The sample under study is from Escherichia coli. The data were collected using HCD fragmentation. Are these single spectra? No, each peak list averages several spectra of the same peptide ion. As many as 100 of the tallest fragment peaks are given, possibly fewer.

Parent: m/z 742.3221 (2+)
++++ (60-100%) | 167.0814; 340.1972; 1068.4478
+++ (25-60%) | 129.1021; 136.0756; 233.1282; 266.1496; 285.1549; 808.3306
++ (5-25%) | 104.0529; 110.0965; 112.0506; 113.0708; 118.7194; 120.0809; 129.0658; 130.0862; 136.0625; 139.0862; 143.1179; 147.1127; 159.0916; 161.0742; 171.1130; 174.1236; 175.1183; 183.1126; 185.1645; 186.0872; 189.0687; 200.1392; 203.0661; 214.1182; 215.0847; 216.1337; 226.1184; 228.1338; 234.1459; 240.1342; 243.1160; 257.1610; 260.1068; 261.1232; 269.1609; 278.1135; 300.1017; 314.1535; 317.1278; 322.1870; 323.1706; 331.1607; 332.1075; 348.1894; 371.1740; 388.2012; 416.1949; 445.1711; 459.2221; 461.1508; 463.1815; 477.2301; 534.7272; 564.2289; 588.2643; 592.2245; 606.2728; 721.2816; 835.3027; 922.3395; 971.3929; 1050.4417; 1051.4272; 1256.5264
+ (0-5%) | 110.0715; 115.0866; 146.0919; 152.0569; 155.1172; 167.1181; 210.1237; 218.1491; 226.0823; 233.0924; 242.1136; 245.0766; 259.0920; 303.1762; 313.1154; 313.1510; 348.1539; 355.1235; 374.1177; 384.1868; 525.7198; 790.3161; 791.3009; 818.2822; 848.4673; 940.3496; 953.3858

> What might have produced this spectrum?
1. AGVGMPYSDEENSK | high

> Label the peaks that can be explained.
147.1127 y1, 234.1459 y2, 348.1894 y3, 477.2301 y4, 606.2728 y5, 808.3306 y7, 971.3929 y8, 1068.4478 y9, 534.7272 y9++, 129.0658 b2, 228.1338 b3, 285.1549 b4, 416.1949 b5, 129.1021 y1-H2O, 130.0862 y1-NH3, 216.1337 y2-H2O, 331.1607 y3-NH3, 459.2221 y4-H2O, 588.2643 y5-H2O, 790.3161 y7-H2O, 791.3009 y7-NH3, 953.3858 y8-H2O, 1050.4417 y9-H2O, 1051.4272 y9-NH3, 525.7198 y9-H2O++, 210.1237 b3-H2O, 200.1392 a3, 257.1610 a4, 388.2012 a5, 214.1182 internal-GVG, 332.1075 internal-SDE, 348.1539 internal-PYS, 374.1177 internal-DEE, 461.1508 internal-SDEE, 463.1815 internal-PYSD, 592.2245 internal-PYSDE, 104.0529 imm(M), 136.0756 imm(Y)

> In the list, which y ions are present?
y1, y2, y3, y4, y5, y7, y8 and y9.

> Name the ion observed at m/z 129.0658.
Peak m/z 129.0658 -> b2: the first 2 residues (AG), charge 1+.

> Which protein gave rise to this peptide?
Uncharacterized protein YdhS (ydhS, P77148), residues 38 to 51.